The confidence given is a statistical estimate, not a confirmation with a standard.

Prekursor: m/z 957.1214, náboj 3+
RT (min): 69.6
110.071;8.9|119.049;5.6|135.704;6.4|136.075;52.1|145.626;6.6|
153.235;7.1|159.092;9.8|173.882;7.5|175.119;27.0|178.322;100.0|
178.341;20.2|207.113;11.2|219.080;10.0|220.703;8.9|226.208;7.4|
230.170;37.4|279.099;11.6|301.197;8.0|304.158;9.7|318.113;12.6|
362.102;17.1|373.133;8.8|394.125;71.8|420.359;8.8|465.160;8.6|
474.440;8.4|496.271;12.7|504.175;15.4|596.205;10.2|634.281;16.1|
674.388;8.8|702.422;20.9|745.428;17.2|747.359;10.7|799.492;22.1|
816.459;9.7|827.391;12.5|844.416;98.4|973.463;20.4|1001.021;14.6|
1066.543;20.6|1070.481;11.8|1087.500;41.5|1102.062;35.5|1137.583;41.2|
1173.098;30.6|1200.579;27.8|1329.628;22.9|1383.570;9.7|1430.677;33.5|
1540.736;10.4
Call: YDDMAAAMK[TMT6plex]NVTELNEPLSNEER (very high)
Precursor mass error: -1.7 ppm
Intensity explained: 69%
From protein: 14-3-3 protein gamma (YWHAG, P61981)
Location: 20-42
Taxon: Homo sapiens
Measured neutral mass: 2868.342 Da
Peaks accounted for: 136.075 is imm(Y) | 175.119 is y_1 | 230.170 is whole tag | 279.099 is b_2 | 304.158 is y_2 | 318.113 is DMA internal | 362.102 is DDM internal | 373.133 is NEE internal | 394.125 is b_3 | 596.205 is b_5 | 634.281 is y_5 | 674.388 is AMK[TMT6plex]N internal | 702.422 is MK[TMT6plex]NV internal | 747.359 is y_6 | 827.391 is y_7-NH3 | 844.416 is y_7 | 973.463 is y_8 | 1001.021 is y_15²⁺ | 1066.543 is y_16²⁺ | 1070.481 is y_9-NH3 | 1087.500 is y_9 | 1102.062 is y_17²⁺ | 1137.583 is y_18²⁺ | 1173.098 is y_19²⁺ | 1200.579 is y_10 | 1329.628 is y_11 | 1430.677 is y_12 | 1540.736 is b_12

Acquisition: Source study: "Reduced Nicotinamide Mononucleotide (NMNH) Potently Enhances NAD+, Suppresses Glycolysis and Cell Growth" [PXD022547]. The sample was prepared from Homo sapiens. The study tests whether reduced nicotinamide mononucleotide (NMNH) raises NAD+ and NADH more strongly than NMN and how it affects glycolysis, the TCA cycle and cell growth. Proteomics of human cultured cells treated with NMNH or control used TMT sixplex labelling, so each run holds a mix of conditions, apparently split into HPLC fractions. Experimental condition: material: cultured cells. Proteins were proteolysed with trypsin. The fragmentation method was HCD, and the measurements were made on Orbitrap Fusion Lumos.